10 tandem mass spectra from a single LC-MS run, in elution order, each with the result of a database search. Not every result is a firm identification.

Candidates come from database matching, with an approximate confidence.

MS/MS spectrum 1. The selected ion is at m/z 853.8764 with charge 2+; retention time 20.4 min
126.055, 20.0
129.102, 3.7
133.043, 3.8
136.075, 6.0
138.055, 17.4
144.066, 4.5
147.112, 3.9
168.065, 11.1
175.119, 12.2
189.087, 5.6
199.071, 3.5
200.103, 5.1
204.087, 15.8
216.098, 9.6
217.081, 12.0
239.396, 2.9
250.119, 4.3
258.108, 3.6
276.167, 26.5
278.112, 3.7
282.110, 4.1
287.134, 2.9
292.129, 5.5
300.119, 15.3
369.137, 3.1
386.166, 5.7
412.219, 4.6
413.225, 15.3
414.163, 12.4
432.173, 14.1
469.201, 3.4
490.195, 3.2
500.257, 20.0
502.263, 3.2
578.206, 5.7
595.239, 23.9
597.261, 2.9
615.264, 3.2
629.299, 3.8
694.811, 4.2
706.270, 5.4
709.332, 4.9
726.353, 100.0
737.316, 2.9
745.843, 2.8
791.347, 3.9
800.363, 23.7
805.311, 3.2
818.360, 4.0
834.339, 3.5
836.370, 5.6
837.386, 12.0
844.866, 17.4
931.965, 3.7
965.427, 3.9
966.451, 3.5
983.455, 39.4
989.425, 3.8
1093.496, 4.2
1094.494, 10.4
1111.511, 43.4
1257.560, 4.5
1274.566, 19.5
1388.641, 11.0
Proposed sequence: DTTNYQEQPESHTR selected as M+1 - 0.99
Monoisotopic mass: 1704.7340 Da
Order not shown by the fragments: D1-T2, E7-Q8
Interpreted peaks:
imm Y 136.075
y1 175.119
a2 189.087
b2-H2O 199.071
internal TN 216.098
b2 217.081
internal NY-CO 250.119
internal QE 258.108
y2 276.167
internal NY 278.112
internal YQ 292.129
b3-H2O 300.119
internal QEQ 386.166
y3 413.225
b4-H2O 414.163
b4 432.173
y4 500.257
b5-NH3 578.206
b5 595.239
y5 629.299
y11 2+ 694.811
b6-NH3 706.270
y6-NH3 709.332
y6 726.353
y7-NH3 837.386
p-NH3 2+ 844.866
y8 983.455
y9-H2O 1093.496
y9-NH3 1094.494
y9 1111.511
y10-NH3 1257.560
y10 1274.566

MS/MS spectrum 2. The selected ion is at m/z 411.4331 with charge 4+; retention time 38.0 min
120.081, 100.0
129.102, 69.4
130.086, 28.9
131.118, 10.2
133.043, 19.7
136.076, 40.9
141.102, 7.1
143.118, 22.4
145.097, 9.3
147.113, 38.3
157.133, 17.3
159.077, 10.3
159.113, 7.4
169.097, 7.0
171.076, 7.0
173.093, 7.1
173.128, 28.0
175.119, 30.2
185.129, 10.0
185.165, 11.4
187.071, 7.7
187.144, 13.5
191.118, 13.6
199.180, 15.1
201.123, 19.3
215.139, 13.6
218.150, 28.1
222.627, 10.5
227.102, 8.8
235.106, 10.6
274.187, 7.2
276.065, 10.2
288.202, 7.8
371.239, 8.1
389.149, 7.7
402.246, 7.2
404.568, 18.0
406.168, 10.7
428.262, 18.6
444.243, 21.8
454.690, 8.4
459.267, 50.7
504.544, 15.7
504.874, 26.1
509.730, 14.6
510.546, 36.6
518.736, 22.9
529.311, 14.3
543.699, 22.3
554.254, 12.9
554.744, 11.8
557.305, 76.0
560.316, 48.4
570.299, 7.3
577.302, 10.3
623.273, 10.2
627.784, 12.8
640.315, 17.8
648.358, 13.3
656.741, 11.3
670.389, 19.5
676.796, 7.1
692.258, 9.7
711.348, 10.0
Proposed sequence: IC[Carbamidomethyl]DFAPAEEKPEAK and a calcium ion in place of two protons (+37.947 Da), position not fixed by the fragments - 0.90
Interpreted peaks:
imm F 120.081
y1-H2O 129.102
y1-NH3 130.086
imm C(cam) 133.043
y1 147.113
y2-NH3 201.123
y2 218.150
y4 2+ 222.627
b3 389.149
y4 444.243
y9-H2O 2+ 509.730
y13 3+ 510.546
y9 2+ 518.736
y10 2+ 554.254
y11 2+ 627.784
y12-NH3 2+ 676.796

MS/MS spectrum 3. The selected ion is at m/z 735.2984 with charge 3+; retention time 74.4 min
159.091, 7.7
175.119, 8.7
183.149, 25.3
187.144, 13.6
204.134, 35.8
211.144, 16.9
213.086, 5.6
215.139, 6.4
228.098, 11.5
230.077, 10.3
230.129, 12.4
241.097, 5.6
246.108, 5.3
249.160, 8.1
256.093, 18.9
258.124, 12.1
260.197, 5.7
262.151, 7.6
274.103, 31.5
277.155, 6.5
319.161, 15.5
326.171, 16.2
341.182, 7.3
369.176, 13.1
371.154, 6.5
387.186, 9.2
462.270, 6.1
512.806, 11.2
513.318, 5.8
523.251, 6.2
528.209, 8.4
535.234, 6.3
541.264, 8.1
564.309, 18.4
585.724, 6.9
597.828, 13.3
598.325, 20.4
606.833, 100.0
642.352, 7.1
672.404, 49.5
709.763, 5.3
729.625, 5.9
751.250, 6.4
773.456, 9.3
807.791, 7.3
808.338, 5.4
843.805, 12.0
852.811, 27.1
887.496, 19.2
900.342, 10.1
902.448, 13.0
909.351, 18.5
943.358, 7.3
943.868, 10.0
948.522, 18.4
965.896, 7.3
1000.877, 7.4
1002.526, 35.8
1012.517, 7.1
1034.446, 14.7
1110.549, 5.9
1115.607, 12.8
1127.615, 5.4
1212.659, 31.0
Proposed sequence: DGTLIGNDC[Carbamidomethyl]VSPEC[Carbamidomethyl]LTDDGK with a calcium ion in place of two protons (+37.947 Da) (unlocalised) - 0.40
Interpreted peaks:
y2 204.134
a3 246.108
b3-H2O 256.093
b3 274.103
y3 319.161
b4-H2O 369.176
b4 387.186
y5 535.234
p-NH3 3+ 729.625
y15-H2O 2+ 843.805
y15 2+ 852.811
y16-H2O 2+ 900.342
y16 2+ 909.351
y17 2+ 965.896
y9 1034.446

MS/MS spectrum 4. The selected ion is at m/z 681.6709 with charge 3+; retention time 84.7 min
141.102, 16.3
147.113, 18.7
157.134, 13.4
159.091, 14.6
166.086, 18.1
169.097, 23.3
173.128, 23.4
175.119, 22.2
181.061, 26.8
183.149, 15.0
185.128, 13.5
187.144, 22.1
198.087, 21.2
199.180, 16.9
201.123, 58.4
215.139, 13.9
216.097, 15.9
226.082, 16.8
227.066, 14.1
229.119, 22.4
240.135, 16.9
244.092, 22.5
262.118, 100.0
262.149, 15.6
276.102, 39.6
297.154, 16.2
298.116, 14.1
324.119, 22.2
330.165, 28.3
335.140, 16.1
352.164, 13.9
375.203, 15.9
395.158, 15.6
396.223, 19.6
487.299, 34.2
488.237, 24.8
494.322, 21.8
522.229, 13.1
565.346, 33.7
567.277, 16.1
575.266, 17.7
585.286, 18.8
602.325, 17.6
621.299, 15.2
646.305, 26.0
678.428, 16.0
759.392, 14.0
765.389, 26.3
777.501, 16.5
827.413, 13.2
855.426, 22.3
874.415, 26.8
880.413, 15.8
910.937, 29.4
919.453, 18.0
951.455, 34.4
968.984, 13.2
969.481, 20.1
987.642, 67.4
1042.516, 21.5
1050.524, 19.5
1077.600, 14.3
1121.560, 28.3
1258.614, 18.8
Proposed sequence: DLNDGAIPTSALDIASPDEK selected as M+1 - 0.90
Monoisotopic mass: 2040.9851 Da
Order not shown by the fragments: D1-L2, N3-L12, P17-E19
Interpreted peaks:
y1 147.113
a2 201.123
b2 229.119
y4 488.237
y5 575.266
y6 646.305
y7 759.392
y8 874.415
b9-NH3 880.413
y9-H2O 969.481

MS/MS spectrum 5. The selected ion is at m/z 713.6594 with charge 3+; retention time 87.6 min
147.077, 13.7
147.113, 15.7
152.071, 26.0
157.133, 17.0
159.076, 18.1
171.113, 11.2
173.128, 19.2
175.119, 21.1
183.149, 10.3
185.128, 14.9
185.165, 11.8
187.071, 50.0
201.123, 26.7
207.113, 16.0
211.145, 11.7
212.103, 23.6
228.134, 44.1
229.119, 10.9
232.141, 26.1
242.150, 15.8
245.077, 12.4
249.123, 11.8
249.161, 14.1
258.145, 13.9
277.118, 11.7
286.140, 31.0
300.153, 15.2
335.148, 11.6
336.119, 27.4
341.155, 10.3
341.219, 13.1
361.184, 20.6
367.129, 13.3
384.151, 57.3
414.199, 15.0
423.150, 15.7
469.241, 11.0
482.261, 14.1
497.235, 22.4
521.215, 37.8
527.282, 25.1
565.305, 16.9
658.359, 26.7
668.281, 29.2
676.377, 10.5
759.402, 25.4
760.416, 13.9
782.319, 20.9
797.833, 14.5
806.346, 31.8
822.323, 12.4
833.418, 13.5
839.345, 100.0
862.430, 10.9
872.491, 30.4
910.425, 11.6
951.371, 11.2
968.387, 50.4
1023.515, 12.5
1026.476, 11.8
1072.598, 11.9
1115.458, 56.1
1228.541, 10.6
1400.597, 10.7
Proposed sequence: GEVQLPNGDIFEGNFC[Carbamidomethyl]EGR selected as M+1 - 0.99
Monoisotopic mass: 2136.9535 Da
Order not shown by the fragments: G1-E2, P6-N7, G8-D9
Interpreted peaks:
a2 159.076
y1 175.119
internal LP-CO 183.149
b2 187.071
internal EV-CO 201.123
internal LP 211.145
internal PN 212.103
internal VQ 228.134
internal EV 229.119
y2 232.141
internal QL 242.150
internal FE-CO 249.123
a3 258.145
internal FE 277.118
b3 286.140
internal VQL 341.219
y3 361.184
internal PNGD 384.151
b4 414.199
internal PNGDI 497.235
y4 521.215
b5 527.282
y5 668.281
y6 782.319
y14-NH3 2+ 797.833
y14 2+ 806.346
y7-NH3 822.323
y7 839.345
b9 910.425
y8-NH3 951.371
y8 968.387
b10 1023.515
y9 1115.458
y10 1228.541
y12 1400.597

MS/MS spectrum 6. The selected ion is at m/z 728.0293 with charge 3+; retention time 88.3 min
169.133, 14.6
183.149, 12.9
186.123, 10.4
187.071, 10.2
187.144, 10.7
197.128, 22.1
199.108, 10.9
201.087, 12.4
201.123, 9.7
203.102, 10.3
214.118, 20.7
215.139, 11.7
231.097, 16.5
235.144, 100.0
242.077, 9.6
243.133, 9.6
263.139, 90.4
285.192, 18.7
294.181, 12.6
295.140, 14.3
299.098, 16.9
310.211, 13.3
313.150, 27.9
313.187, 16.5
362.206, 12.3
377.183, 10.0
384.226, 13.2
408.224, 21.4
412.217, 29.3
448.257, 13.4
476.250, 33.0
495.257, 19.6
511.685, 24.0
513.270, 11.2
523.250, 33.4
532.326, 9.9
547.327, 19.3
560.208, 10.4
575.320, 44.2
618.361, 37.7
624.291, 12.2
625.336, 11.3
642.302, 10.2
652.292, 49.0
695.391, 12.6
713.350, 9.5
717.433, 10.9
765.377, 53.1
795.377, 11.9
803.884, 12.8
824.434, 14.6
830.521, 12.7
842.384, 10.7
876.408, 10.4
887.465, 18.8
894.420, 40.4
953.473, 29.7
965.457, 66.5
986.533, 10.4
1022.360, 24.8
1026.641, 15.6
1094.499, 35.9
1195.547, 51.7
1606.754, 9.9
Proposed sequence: VYVGGVPTNVTEAEIEDNFK selected as M+1 - 0.99
Monoisotopic mass: 2180.0637 Da
Order not shown by the fragments: V1-Y2, P7-N9, F19-K20
Interpreted peaks:
internal VP-CO 169.133
internal NV-CO 186.123
internal VP 197.128
internal PT 199.108
internal EA 201.087
internal VT 201.123
internal TE-CO 203.102
internal NV 214.118
internal EI-CO 215.139
internal TE 231.097
a2 235.144
internal EI 243.133
b2 263.139
y2 294.181
internal PTN-H2O 295.140
internal PTN 313.150
internal VGGV 313.187
b3 362.206
internal YVGG 377.183
y3 408.224
internal VPTN 412.217
a5 448.257
b5 476.250
internal PTNVT 513.270
y4 523.250
a6 547.327
b6 575.320
y5 652.292
y6 765.377
y14-NH3 2+ 795.377
y14 2+ 803.884
y7-H2O 876.408
b9 887.465
y7 894.420
y8 965.457
b10 986.533
y9 1094.499
y10 1195.547
y14 1606.754

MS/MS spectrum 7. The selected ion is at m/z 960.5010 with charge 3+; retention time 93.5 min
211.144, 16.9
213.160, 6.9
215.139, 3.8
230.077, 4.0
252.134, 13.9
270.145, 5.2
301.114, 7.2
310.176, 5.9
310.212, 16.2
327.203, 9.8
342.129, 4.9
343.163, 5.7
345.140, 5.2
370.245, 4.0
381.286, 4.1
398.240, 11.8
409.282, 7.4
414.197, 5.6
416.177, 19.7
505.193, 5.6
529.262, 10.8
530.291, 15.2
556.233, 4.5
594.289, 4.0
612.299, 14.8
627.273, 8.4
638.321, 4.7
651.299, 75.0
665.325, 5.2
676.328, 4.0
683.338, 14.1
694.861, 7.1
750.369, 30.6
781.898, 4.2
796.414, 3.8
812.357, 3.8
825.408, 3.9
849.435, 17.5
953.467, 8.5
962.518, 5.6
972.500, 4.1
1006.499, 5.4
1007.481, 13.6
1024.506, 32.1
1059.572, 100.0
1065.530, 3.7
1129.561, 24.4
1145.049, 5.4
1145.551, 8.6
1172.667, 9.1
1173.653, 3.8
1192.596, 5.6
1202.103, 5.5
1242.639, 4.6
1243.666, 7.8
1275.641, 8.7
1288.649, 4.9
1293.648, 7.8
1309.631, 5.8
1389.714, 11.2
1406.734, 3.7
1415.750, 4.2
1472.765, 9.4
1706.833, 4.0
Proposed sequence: LVNAPSDQQAPATIGGDALPLVVPDEYK selected as M+1 - 0.99
Monoisotopic mass: 2877.4760 Da
Order not shown by the fragments: L1-V2, P5-Q8, P11-A12, G16-A18, P24-E26, Y27-K28
Interpreted peaks:
internal LP 211.144
b2 213.160
internal TI 215.139
internal GGD 230.077
internal PAT-H2O 252.134
internal PAT 270.145
internal GGDA 301.114
y2 310.176
internal PLV 310.212
b3 327.203
internal PDE 342.129
internal IGGD 343.163
a4 370.245
b4 398.240
internal PLVV 409.282
internal PDEY 505.193
y9 2+ 530.291
internal PSDQQ 556.233
internal PSDQQA 627.273
y5 651.299
y6 750.369
b8 825.408
y7 849.435
b9 953.467
y8 962.518
b10-H2O 1006.499
b10-NH3 1007.481
b10 1024.506
y9 1059.572
y10 1172.667
b12 1192.596
b13-H2O 1275.641
b13 1293.648
b14 1406.734
y13 1415.750
y14 1472.765
b18 1706.833

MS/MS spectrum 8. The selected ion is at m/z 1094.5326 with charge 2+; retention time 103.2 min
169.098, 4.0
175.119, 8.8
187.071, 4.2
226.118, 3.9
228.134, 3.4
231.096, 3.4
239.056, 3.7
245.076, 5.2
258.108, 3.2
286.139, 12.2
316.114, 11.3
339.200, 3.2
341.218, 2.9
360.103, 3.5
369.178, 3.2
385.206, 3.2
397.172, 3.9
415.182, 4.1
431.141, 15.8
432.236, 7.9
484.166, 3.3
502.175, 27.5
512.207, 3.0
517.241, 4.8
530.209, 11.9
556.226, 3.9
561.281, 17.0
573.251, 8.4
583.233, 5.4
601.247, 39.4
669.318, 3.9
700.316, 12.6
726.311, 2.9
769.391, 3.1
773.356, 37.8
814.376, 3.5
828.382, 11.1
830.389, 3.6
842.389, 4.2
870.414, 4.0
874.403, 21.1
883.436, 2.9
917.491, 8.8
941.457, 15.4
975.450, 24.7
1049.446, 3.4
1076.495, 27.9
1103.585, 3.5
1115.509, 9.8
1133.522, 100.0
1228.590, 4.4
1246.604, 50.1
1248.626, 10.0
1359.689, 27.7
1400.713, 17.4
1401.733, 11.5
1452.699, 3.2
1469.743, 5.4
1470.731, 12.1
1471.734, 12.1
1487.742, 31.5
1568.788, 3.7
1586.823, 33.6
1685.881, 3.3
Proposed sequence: ADEDAVVQLLGTTTPDEWAR selected as M+1 - 0.99
Monoisotopic mass: 2186.0491 Da
Order not shown by the fragments: A1-D2, P15-D16, W18-A19
Interpreted peaks:
y1 175.119
b2 187.071
internal VQ 228.134
internal DE 245.076
internal DAV 286.139
b3 316.114
internal VQL 341.218
internal DED 360.103
internal DAVV 385.206
internal EDAV 415.182
b4 431.141
y3 432.236
b5-H2O 484.166
b5 502.175
y4 561.281
a6 573.251
b6-H2O 583.233
b6 601.247
b7 700.316
y6 773.356
b8 828.382
y7 874.403
b9 941.457
y8 975.450
y9 1076.495
y10-H2O 1115.509
y10 1133.522
y11-H2O 1228.590
y11 1246.604
y12 1359.689
y13-H2O 1469.743
y13-NH3 1470.731
y13-NH3 isotope 1471.734
y13 1487.742
y14-H2O 1568.788
y14 1586.823
y15 1685.881

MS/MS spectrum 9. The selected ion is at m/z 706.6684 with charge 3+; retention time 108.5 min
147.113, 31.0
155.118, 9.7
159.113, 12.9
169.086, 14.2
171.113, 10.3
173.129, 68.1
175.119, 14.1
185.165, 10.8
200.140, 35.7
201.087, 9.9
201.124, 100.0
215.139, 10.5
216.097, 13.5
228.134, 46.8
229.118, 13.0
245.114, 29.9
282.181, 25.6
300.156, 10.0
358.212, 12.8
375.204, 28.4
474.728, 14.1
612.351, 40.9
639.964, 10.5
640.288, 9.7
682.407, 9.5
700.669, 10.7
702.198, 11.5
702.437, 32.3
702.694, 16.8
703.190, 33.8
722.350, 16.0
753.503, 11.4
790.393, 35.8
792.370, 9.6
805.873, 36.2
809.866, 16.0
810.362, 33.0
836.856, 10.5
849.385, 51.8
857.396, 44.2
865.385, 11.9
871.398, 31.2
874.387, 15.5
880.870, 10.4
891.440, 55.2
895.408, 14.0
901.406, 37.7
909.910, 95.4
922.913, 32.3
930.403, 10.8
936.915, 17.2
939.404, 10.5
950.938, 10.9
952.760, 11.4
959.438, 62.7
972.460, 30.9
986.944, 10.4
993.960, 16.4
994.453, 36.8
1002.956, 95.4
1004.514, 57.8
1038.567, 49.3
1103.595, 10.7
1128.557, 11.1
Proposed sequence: LSVAELTNSVFEPANMMVK plus a calcium ion in place of two protons (+37.947 Da), site not determined - 0.40
Interpreted peaks:
y1 147.113
a2 173.129
b2 201.124
b3-H2O 282.181
internal VAE 300.156
y17 3+ 639.964
p-H2O 3+ 700.669
y7 790.393
y14 2+ 809.866
y15-H2O 2+ 865.385
y15 2+ 874.387
y16 2+ 909.910
y17-NH3 2+ 950.938
y17 2+ 959.438
y18-H2O 2+ 993.960
y18-NH3 2+ 994.453
y18 2+ 1002.956

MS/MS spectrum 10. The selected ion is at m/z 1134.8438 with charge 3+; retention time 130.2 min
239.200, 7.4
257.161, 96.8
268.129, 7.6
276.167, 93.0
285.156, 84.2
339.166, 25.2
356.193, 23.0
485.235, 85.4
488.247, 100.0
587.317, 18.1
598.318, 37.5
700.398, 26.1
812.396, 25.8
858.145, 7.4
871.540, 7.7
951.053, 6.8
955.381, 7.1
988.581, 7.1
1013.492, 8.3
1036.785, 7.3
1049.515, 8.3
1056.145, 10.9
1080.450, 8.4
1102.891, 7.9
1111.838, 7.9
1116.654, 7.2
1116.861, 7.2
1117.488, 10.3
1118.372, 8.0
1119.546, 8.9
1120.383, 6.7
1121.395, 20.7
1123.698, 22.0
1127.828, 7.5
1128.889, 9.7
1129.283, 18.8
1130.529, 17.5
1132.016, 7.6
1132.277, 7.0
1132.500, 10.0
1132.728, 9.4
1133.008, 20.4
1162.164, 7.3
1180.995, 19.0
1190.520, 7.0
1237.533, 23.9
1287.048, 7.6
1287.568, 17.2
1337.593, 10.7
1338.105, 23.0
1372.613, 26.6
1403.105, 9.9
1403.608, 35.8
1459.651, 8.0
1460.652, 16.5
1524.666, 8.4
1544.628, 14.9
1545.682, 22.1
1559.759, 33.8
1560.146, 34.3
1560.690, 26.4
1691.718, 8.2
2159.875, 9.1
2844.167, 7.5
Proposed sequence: [Carbamidomethyl]-NLAEIMTVLSDNSEHFGDYC[Carbamidomethyl]FSDLVPDTR - 0.70
Interpreted peaks:
a2 257.161
b2-NH3 268.129
y2 276.167
b2 285.156
b3-NH3 339.166
b3 356.193
b4 485.235
y4 488.247
y5 587.317
b5 598.318
y6 700.398
b7-H2O 812.396
y9 1049.515
y20 2+ 1180.995
y21 2+ 1237.533
y23 2+ 1337.593
y23 2+ isotope 1338.105
y11 1372.613
y24 2+ 1403.105
y25 2+ 1459.651

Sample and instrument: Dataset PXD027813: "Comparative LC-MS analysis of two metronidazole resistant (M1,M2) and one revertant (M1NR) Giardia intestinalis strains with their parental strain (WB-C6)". The sample is from Giardia lamblia ATCC 50803. Sample details: material: trophozoite cells; medium: TYI-S-33; strain: WB-C6; genotype: parental, metronidazole sensitive. The enzyme used for digestion was trypsin. Spectra from Q Exactive Plus, fragmentation method HCD.